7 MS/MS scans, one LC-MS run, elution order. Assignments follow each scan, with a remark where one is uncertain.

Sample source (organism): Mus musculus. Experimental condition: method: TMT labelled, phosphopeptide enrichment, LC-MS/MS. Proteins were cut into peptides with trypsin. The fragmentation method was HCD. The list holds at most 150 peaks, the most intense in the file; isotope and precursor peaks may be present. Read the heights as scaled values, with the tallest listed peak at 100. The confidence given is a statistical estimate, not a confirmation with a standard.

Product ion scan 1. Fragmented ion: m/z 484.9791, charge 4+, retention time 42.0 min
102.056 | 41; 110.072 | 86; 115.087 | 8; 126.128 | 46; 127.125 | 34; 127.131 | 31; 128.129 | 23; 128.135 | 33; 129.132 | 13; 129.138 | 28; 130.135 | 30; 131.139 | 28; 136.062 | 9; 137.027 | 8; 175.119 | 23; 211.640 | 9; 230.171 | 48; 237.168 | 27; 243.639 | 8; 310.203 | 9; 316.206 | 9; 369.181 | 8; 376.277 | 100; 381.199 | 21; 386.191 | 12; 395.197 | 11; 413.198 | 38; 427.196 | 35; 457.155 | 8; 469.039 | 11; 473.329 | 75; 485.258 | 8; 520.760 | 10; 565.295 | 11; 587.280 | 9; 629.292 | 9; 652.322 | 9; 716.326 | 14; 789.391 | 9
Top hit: (tmt)-M(ox)HDSHLS(ph)SDEPK(tmt), probability 45%; else (tmt)-M(ox)HDSHLSS(ph)DEPK(tmt), probability 45%
Localization is not certain.
Matched peaks (best match):
376.277 y1
110.072 Imm-H
473.329 y2
230.171 intact tag
126.128 tag reporter
102.056 Imm-E
427.196 b5²⁺
127.125 tag reporter
128.135 tag reporter
127.131 tag reporter
130.135 tag reporter
131.139 tag reporter
129.138 tag reporter
237.168 y2²⁺
128.129 tag reporter
716.326 b4
129.132 tag reporter
565.295 b3-CH4SO
789.391 b5-CH4SO
629.292 b3
652.322 b4-CH4SO

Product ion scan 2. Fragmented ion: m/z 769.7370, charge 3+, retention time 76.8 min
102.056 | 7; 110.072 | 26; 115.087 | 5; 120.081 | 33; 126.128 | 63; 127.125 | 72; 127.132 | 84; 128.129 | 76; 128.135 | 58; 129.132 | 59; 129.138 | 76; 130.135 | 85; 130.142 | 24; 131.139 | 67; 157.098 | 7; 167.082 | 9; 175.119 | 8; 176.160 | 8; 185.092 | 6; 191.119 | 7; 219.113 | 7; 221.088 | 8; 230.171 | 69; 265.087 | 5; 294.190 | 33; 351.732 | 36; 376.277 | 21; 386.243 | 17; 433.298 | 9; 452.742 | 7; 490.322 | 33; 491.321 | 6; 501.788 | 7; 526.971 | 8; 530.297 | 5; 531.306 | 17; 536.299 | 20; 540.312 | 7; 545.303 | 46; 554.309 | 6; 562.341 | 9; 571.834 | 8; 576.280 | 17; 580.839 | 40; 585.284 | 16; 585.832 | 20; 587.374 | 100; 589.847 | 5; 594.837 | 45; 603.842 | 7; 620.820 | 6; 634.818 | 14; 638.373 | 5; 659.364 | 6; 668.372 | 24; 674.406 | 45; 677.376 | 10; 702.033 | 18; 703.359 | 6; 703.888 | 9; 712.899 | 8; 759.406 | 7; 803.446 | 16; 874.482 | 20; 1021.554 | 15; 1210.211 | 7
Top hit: (tmt)-K(tmt)DS(ph)GSSSVFAESPGGK(tmt), probability 70%; else (tmt)-K(tmt)DSGSS(ph)SVFAESPGGK(tmt), probability 15%; else (tmt)-K(tmt)DSGS(ph)SSVFAESPGGK(tmt), probability 5%; else (tmt)-K(tmt)DSGSSS(ph)VFAESPGGK(tmt), probability 5%
Localization is not certain.
Matched peaks (best match):
587.374 y4
130.135 tag reporter
127.132 tag reporter
129.138 tag reporter
128.129 tag reporter
127.125 tag reporter
230.171 intact tag
131.139 tag reporter
126.128 tag reporter
129.132 tag reporter
128.135 tag reporter
545.303 b7-H3PO4²⁺
674.406 y5
594.837 b8-H3PO4²⁺
351.732 b2²⁺
120.081 Imm-F
490.322 y3
294.190 y4²⁺
668.372 b9-H3PO4²⁺
130.142 tag reporter
376.277 y1
874.482 y7
386.243 b3-H3PO4²⁺
803.446 y6
585.284 b7-H2O²⁺
1021.554 y8
634.818 b8-H2O²⁺
703.888 b10-H3PO4²⁺
433.298 y2
167.082 internal SP-H2O
219.113 internal FA
157.098 internal SP-CO
191.119 internal FA-CO
102.056 Imm-E
501.788 b6-H3PO4²⁺
491.321 y3 13C
185.092 internal SP

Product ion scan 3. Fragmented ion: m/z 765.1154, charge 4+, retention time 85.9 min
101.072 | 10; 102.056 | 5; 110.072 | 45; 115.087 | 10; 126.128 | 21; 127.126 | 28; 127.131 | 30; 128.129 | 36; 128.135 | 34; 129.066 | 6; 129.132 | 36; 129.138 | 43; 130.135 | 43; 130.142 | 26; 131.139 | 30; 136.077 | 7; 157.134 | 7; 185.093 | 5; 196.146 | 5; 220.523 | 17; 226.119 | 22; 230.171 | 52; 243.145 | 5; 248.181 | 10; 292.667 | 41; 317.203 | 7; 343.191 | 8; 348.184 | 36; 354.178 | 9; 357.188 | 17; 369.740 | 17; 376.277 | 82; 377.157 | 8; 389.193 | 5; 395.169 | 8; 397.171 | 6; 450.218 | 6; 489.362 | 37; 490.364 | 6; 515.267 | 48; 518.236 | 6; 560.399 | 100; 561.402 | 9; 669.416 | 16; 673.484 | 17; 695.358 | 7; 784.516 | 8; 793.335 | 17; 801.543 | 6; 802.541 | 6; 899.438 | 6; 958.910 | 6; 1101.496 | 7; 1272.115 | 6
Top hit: (tmt)-SES(ph)PTADSDAS(ph)SLHEQPQQIAIK(tmt), probability 45%; else (tmt)-SES(ph)PTADSDASS(ph)LHEQPQQIAIK(tmt), probability 40%; else (tmt)-SES(ph)PTADS(ph)DASSLHEQPQQIAIK(tmt), probability 5%
Localization is not certain.
Matched peaks (best match):
560.399 y3
376.277 y1
230.171 intact tag
515.267 b3-H3PO4
110.072 Imm-H
130.135 tag reporter
129.138 tag reporter
489.362 y2
128.129 tag reporter
129.132 tag reporter
128.135 tag reporter
131.139 tag reporter
127.131 tag reporter
127.126 tag reporter
130.142 tag reporter
226.119 internal QP
126.128 tag reporter
673.484 y4
793.335 b5-H2O
101.072 Imm-Q
561.402 y3 13C
354.178 internal QPQ
395.169 internal HEQ
377.157 internal HEQ-H2O
784.516 y5-NH3
1101.496 b9-H3PO4
317.203 b1
801.543 y5
490.364 y2 13C
802.541 y5 13C
899.438 b7-H3PO4
102.056 Imm-E

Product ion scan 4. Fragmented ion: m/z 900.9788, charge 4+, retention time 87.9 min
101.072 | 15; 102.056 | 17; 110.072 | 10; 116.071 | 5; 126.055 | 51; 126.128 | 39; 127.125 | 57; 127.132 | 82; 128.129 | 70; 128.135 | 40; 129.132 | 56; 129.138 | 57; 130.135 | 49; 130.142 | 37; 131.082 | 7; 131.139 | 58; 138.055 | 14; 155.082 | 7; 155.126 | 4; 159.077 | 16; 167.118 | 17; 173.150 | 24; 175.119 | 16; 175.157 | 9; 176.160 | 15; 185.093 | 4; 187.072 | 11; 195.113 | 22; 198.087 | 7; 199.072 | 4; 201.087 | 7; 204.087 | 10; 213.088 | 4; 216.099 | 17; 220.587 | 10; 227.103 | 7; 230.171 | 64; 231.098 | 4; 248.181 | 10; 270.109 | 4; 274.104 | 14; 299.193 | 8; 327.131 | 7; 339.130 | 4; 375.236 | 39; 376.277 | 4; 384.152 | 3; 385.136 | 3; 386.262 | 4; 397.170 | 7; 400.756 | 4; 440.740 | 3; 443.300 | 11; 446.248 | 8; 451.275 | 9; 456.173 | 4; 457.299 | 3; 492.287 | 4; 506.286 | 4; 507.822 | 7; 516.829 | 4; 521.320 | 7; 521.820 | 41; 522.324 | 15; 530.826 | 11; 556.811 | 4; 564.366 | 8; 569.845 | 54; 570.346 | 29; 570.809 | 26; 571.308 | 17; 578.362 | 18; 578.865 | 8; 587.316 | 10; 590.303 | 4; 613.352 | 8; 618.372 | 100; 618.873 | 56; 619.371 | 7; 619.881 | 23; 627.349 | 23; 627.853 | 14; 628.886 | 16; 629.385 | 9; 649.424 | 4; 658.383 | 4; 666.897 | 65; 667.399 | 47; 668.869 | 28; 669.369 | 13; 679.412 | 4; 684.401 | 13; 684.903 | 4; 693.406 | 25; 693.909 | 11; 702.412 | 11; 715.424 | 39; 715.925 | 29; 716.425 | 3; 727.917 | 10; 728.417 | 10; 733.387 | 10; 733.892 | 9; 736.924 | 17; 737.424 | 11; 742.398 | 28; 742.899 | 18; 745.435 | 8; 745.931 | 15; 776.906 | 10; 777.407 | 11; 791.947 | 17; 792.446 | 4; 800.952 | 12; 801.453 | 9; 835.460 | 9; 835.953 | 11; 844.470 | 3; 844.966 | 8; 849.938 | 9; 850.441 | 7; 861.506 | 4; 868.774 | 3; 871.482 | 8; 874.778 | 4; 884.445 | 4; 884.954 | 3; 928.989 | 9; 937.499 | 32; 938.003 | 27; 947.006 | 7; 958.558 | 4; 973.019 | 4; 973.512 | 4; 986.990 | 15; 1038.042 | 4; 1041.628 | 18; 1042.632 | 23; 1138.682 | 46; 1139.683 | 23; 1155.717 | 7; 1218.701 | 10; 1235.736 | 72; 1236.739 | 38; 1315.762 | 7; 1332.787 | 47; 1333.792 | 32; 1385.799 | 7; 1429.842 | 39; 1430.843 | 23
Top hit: (tmt)-S(ph)K(tmt)GSLEITESQSADAEPPPPPK(tmt)PDLSR, probability 95%
Formula: C145[13C]12H258N36[15N]3O54P
Calculated mass: 3599.8693 Da
Matched peaks:
618.372 y9²⁺
127.132 tag reporter
1235.736 y9
128.129 tag reporter
666.897 y10²⁺
230.171 intact tag
131.139 tag reporter
129.138 tag reporter
127.125 tag reporter
618.873 y9²⁺ 13C
129.132 tag reporter
569.845 y8²⁺
130.135 tag reporter
667.399 internal PK(tmt)PD
1332.787 y10
1138.682 y8
521.820 b6-H3PO4²⁺
128.135 tag reporter
715.424 y11²⁺
1429.842 y11
375.236 y3
126.128 tag reporter
1236.739 y9 13C
130.142 tag reporter
1333.792 y10 13C
937.499 b14-H3PO4²⁺
570.346 internal K(tmt)PD
715.925 y11²⁺ 13C
668.869 b8-H2O²⁺
742.398 b9²⁺
938.003 b14-H3PO4²⁺ 13C
570.809 b6²⁺
693.406 b9-H3PO4²⁺
1042.632 b6-H3PO4
1430.843 y11 13C
1139.683 y8 13C
627.349 b7²⁺
195.113 internal PP
742.899 b9²⁺ 13C
578.362 b7-H3PO4²⁺
1041.628 y7
571.308 b6²⁺ 13C
216.099 internal SQ
167.118 internal PP-CO
736.924 b10-H3PO4²⁺
102.056 Imm-E
175.119 y1
628.886 b8-H3PO4²⁺
159.077 internal SA
101.072 Imm-Q
522.324 b6-H3PO4²⁺ 13C
274.104 internal SAD
627.853 b7²⁺ 13C
669.369 b8-H2O²⁺ 13C
800.952 b11-H3PO4²⁺
737.424 b10-H3PO4²⁺ 13C
693.909 b9-H3PO4²⁺ 13C
187.072 internal AD
777.407 b10-H2O²⁺ 13C
733.387 b9-H2O²⁺
587.316 y5
1218.701 y9-NH3
776.906 b10-H2O²⁺
629.385 b8-H3PO4²⁺ 13C
733.892 b9-H2O²⁺ 13C
801.453 b11-H3PO4²⁺ 13C
849.938 b11²⁺
578.865 b7-H3PO4²⁺ 13C
397.170 b1
201.087 internal AE
1155.717 b7-H3PO4
521.320 y7²⁺
619.371 y9²⁺ 13C2
850.441 b11²⁺ 13C
131.082 internal SA-CO
227.103 internal EP
1315.762 y10-NH3
1385.799 b9-H3PO4
198.087 internal SQ-H2O
506.286 b5²⁺
400.756 b4-H3PO4²⁺
231.098 internal TE
658.383 y10-NH3²⁺
973.019 b15-H3PO4²⁺
185.093 internal PD-CO
649.424 internal PPPK(tmt)
861.506 internal PPPK(tmt)PD
884.445 b12-H2O²⁺
213.088 internal PD
457.299 b5-H3PO4²⁺
440.740 b4-H2O²⁺
844.470 b12-H3PO4²⁺
884.954 b12-H2O²⁺ 13C
716.425 y11²⁺ 13C2

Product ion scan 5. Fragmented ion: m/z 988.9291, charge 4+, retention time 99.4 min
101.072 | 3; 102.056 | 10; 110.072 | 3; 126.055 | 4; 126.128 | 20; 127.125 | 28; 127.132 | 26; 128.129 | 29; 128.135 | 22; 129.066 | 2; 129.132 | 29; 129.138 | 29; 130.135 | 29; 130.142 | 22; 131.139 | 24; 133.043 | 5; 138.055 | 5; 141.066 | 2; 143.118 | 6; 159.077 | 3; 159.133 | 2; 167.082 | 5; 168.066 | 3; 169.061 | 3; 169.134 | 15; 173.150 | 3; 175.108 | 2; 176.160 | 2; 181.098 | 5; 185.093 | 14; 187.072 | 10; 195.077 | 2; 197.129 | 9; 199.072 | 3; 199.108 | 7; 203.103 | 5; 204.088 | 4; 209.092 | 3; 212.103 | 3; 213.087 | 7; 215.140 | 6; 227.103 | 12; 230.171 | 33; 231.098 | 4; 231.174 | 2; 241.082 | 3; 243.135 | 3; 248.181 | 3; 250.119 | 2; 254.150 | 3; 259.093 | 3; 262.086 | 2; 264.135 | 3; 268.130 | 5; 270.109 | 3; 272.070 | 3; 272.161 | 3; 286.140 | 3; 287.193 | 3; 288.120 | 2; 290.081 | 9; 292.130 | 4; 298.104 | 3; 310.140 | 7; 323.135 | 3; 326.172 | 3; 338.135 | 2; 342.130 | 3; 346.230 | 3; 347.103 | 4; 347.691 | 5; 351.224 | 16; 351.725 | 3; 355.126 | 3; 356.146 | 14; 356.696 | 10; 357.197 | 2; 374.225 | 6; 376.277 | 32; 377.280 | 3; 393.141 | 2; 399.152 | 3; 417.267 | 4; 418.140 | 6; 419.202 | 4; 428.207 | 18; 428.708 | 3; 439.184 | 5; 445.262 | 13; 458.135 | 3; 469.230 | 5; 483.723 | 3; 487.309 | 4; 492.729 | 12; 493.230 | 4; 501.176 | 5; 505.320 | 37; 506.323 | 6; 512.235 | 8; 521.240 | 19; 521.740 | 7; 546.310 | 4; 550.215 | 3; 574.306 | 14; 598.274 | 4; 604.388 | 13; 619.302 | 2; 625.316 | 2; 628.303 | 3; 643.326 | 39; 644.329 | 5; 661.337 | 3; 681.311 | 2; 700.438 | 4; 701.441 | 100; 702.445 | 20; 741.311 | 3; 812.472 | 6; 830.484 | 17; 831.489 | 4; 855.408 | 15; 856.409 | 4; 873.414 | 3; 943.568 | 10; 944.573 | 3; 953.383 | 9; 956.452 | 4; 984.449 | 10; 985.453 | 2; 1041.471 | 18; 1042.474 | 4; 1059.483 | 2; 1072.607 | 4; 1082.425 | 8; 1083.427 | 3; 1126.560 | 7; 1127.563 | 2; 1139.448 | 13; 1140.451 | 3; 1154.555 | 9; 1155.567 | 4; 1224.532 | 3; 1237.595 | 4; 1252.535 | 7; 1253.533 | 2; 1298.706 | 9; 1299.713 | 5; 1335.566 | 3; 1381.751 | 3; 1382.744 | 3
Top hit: (tmt)-GSAES(ph)PDEGITTTEGEGEC(cam)EQT(ph)PEELEPVEK(tmt), probability 80%; else (tmt)-GSAES(ph)PDEGITTT(ph)EGEGEC(cam)EQTPEELEPVEK(tmt), probability 5%; else (tmt)-GSAES(ph)PDEGITT(ph)TEGEGEC(cam)EQTPEELEPVEK(tmt), probability 5%
Localization is not certain.
Matched peaks (best match):
701.441 y4
643.326 b5-H3PO4
505.320 y2
230.171 intact tag
376.277 y1
130.135 tag reporter
129.132 tag reporter
129.138 tag reporter
128.129 tag reporter
127.125 tag reporter
127.132 tag reporter
131.139 tag reporter
128.135 tag reporter
130.142 tag reporter
126.128 tag reporter
702.445 y4 13C
1041.471 b9-H3PO4
830.484 y5
351.224 y4²⁺
855.408 b7-H3PO4
169.134 internal PV-CO
185.093 internal PD-CO
356.146 internal PEE
574.306 b4
1139.448 b9
604.388 y3
445.262 b3
227.103 internal PE
102.056 Imm-E
943.568 y6
187.072 internal EG
984.449 b8-H3PO4
197.129 internal PV
1154.555 b10-H3PO4
1298.706 y9
953.383 b7
290.081 internal EC(cam)
1082.425 b8
512.235 internal PDEGI
199.108 internal PE-CO
1252.535 b10
213.087 internal PD
418.140 internal C(cam)EQ
215.140 internal IT
506.323 y2 13C
812.472 y5-H2O
374.225 b2
644.329 b5-H3PO4 13C
469.230 internal PEEL
1299.713 y9 13C
203.103 internal TT
133.043 Imm-C(cam)
831.489 y5 13C
1042.474 b9-H3PO4 13C
347.103 internal GEC(cam)
1072.607 y7
487.309 y2-H2O
598.274 internal PEELE
231.098 internal TE
856.409 b7-H3PO4 13C
1155.567 b10-H3PO4 13C
417.267 a3
546.310 a4
254.150 internal GIT-H2O
272.161 internal GIT
1140.451 b9 13C
351.725 y4²⁺ 13C
741.311 b5
209.092 internal PE-H2O
1381.751 y10-H3PO4
243.135 internal EL
169.061 internal EG-H2O
399.152 internal PDEG
1382.744 y10-H3PO4 13C
1335.566 b11-H2O
326.172 internal EPV
377.280 y1 13C
101.072 Imm-Q
272.070 internal EC(cam)-H2O
241.082 internal EE-H2O
259.093 internal EE
342.130 internal PDE
159.077 internal SA
270.109 internal SAE-H2O
287.193 b1
944.573 y6 13C
1224.532 a10
1083.427 b8 13C
346.230 a2
262.086 internal EC(cam)-CO
338.135 internal PEE-H2O
175.108 internal TT-CO
231.174 intact tag 13C
288.120 internal SAE
985.453 b8-H3PO4 13C
141.066 internal SA-H2O
1253.533 b10 13C

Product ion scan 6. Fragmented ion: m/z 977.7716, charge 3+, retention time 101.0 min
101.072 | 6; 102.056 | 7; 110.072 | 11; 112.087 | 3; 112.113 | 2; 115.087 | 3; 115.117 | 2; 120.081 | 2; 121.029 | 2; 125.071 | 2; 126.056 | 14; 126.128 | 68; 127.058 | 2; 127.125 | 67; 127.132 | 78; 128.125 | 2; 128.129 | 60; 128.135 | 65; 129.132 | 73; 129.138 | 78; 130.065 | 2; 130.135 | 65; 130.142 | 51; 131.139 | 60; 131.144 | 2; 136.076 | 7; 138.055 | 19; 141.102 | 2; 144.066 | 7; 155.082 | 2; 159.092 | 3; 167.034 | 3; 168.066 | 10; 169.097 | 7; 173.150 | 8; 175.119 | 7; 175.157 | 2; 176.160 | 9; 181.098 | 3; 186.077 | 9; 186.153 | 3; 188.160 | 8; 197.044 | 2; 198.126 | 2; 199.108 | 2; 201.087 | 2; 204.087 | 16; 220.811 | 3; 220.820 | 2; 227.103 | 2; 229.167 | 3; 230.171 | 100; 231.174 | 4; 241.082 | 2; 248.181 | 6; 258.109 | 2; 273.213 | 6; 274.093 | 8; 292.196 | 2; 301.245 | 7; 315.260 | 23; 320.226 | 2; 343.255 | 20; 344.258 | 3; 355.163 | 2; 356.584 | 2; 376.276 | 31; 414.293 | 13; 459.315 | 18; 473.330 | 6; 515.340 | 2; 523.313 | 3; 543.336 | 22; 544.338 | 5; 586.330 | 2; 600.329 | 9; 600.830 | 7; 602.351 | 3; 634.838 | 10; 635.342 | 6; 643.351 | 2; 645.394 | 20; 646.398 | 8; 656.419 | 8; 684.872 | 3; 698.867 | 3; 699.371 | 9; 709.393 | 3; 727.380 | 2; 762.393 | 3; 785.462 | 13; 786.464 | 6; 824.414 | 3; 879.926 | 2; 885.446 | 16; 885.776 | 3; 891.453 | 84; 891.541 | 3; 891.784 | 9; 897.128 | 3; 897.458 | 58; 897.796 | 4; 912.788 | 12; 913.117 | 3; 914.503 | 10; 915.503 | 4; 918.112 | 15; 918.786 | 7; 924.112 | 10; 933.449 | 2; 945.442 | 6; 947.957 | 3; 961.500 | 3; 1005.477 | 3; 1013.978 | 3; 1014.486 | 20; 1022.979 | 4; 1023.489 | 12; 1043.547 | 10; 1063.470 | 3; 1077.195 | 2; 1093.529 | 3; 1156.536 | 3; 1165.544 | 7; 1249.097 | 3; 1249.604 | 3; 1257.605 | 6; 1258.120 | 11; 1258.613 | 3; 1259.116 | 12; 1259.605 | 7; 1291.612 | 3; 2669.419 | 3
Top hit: (tmt)-IAELEEERS(ph)QGSTSNS(ph)DWM(ox)K(tmt), probability 45%; else (tmt)-IAELEEERS(ph)QGSTS(ph)NSDWM(ox)K(tmt), probability 25%; else (tmt)-IAELEEERS(ph)QGST(ph)SNSDWM(ox)K(tmt), probability 15%; else (tmt)-IAELEEERS(ph)QGS(ph)TSNSDWM(ox)K(tmt), probability 15%
Localization is not certain.
Matched peaks (best match):
230.171 intact tag
127.132 tag reporter
129.138 tag reporter
129.132 tag reporter
126.128 tag reporter
127.125 tag reporter
130.135 tag reporter
128.135 tag reporter
131.139 tag reporter
128.129 tag reporter
130.142 tag reporter
376.276 y1
315.260 a1
543.336 b3
343.255 b1
645.394 y3-CH4SO
459.315 y2-CH4SO
414.293 b2
785.462 b5
1043.547 b7
634.838 b9-H3PO4²⁺
914.503 b6
600.329 b8²⁺
646.398 y3-CH4SO 13C
656.419 b4
102.056 Imm-E
600.830 b8²⁺ 13C
101.072 Imm-Q
635.342 b9-H3PO4²⁺ 13C
786.464 b5 13C
544.338 b3 13C
231.174 intact tag 13C
915.503 b6 13C
824.414 y4
112.087 Imm-R-NH3
698.867 b10-H3PO4²⁺
159.092 Imm-W
344.258 b1 13C
523.313 y2
709.393 y3
131.144 tag reporter
727.380 b11-H3PO4²⁺
515.340 a3
128.125 tag reporter

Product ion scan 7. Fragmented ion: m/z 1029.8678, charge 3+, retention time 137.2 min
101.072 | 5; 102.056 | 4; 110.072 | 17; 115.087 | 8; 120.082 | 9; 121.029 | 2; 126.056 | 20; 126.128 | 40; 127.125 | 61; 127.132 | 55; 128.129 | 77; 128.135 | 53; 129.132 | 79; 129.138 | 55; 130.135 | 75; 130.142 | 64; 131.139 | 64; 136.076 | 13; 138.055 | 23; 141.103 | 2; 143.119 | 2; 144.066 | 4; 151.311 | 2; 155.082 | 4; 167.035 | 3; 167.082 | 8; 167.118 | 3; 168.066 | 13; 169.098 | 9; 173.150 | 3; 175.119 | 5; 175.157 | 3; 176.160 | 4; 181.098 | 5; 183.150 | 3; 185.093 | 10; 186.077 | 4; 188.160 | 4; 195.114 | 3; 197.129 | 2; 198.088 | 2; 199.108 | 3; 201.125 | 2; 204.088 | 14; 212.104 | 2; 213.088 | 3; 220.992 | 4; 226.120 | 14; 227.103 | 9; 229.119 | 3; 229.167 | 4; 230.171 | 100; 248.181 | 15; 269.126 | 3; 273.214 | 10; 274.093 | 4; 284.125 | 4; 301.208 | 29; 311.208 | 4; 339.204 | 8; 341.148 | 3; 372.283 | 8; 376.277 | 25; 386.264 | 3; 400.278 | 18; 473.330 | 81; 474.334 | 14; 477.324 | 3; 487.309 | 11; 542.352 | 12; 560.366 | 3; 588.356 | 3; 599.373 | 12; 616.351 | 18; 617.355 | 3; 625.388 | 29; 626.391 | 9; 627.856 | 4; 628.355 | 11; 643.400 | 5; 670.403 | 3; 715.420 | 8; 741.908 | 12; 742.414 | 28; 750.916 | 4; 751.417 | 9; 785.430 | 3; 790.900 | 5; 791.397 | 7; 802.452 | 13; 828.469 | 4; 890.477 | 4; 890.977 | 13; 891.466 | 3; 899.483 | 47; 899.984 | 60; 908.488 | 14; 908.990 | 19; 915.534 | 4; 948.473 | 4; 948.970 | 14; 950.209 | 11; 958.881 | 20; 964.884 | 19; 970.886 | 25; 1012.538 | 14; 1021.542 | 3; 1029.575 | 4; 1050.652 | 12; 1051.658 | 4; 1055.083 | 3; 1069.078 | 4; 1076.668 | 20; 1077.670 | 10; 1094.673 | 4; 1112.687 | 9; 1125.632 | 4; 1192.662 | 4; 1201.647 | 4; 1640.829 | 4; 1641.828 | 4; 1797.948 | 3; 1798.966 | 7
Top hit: (tmt)-AVSEVSINRS(ph)LDSLDPAGLLTS(ph)PK(tmt), probability 80%; else (tmt)-AVSEVSINRS(ph)LDSLDPAGLLT(ph)SPK(tmt), probability 15%
Localization is not certain.
Matched peaks (best match):
230.171 intact tag
473.330 y2
129.132 tag reporter
128.129 tag reporter
130.135 tag reporter
130.142 tag reporter
131.139 tag reporter
127.125 tag reporter
899.984 b15-H3PO4²⁺ 13C
127.132 tag reporter
129.138 tag reporter
128.135 tag reporter
899.483 b15-H3PO4²⁺
126.128 tag reporter
301.208 b1
376.277 y1
400.278 b2
616.351 b4
474.334 y2 13C
226.120 internal PAG
802.452 b6
542.352 y3-H3PO4
741.908 b12-H3PO4²⁺
487.309 b3
273.214 a1
339.204 internal PAGL
715.420 b5
372.283 a2
791.397 b12²⁺ 13C
1798.966 b15-H3PO4 13C
790.900 b12²⁺
643.400 y4-H3PO4
102.056 Imm-E
627.856 b10-H3PO4²⁺
1192.662 y9
915.534 b7
1094.673 y9-H3PO4
948.473 b15²⁺
284.125 internal DPA
588.356 a4
1797.948 b15-H3PO4
785.430 b13-H3PO4²⁺
341.148 internal DPAG
617.355 b4 13C